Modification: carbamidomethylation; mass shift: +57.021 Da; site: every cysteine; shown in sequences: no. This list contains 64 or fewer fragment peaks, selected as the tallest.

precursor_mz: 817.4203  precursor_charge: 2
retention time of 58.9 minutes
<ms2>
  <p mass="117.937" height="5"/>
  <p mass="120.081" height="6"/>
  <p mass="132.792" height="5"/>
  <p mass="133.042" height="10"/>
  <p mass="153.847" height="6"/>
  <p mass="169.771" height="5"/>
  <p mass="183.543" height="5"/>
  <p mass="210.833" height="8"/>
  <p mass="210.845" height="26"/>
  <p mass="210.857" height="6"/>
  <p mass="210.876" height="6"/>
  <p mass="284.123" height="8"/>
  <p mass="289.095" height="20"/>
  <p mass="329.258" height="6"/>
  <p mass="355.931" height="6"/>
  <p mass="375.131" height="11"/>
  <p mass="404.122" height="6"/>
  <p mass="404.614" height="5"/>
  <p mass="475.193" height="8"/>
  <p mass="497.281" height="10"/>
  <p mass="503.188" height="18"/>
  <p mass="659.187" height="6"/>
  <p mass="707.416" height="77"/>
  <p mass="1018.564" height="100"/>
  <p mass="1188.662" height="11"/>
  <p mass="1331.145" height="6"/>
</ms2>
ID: DVCAGLPVDPLPQPR
Match confidence: fairly high, 90%
Not ruled out: nothing close
Modified residues: only the fixed ones | Theoretical neutral mass: 1632.8294 Da | Share of listed intensity explained: 69% | Bond coverage: 6 of 14 | Protein: Urocanate hydratase (LOC116301404, A0A6P8IHL3) | Position in protein: 51-65 | Order not shown by the fragments: D1-C3, P7-D9, P10-L11, P12-R15
Peak assignments:
497.281 → y4
707.416 → y6
1018.564 → y9
1188.662 → y11
375.131 → b3
503.188 → b5
475.193 → a5
289.095 → int(CAG)
133.042 → immonium C(cam)

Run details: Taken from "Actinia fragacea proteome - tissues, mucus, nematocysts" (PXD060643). organism=Actinia fragacea. The proteins were cleaved with trypsin. Instrument for these spectra: Q Exactive HF.